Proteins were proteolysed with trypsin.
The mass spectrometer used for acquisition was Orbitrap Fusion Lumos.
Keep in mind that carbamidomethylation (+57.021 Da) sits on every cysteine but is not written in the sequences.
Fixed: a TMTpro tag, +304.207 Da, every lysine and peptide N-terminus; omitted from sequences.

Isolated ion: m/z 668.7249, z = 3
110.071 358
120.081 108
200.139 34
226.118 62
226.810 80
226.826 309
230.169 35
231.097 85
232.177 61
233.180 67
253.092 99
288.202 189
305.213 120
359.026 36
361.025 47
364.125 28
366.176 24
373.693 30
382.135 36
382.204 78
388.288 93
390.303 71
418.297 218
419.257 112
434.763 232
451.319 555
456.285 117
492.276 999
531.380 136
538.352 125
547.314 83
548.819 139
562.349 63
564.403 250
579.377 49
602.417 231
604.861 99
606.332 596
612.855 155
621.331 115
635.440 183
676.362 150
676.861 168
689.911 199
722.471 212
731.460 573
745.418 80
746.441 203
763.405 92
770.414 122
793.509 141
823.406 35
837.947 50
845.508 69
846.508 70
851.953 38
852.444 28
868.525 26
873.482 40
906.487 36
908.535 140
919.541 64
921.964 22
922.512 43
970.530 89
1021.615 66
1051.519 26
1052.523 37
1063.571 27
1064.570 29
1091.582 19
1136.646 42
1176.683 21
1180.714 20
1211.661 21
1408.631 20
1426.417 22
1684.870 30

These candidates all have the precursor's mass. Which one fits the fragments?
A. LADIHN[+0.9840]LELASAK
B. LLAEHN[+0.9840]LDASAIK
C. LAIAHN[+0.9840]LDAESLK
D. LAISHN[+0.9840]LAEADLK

Choice B, LLAEHN[+0.9840]LDASAIK. Looking at matched b and y ions, we get 5 for A, 18 for B, 5 for C and 4 for D.

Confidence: 0.99
What each peak is: 451.319 is y1 | 564.403 is y2 | 635.440 is y3 | 722.471 is y4 | 793.509 is y5 | 908.535 is y6 | 1021.615 is y7 | 1136.646 is y8 | 418.297 is b1 | 531.380 is b2 | 602.417 is b3 | 731.460 is b4 | 868.525 is b5 | 434.763 is b5(2+) | 492.276 is b6(2+) | 548.819 is b7(2+) | 1211.661 is b8 | 606.332 is b8(2+) | 676.362 is b10-H2O(2+) | 390.303 is a1 | 253.092 is internal-HN[+0.9840] | 364.125 is internal-EHN[+0.9840]-H2O | 366.176 is internal-HN[+0.9840]L | 382.135 is internal-EHN[+0.9840] | 110.071 is imm(H) | 305.213 is intact tag | 676.861 is b10-H2O(2+) iso1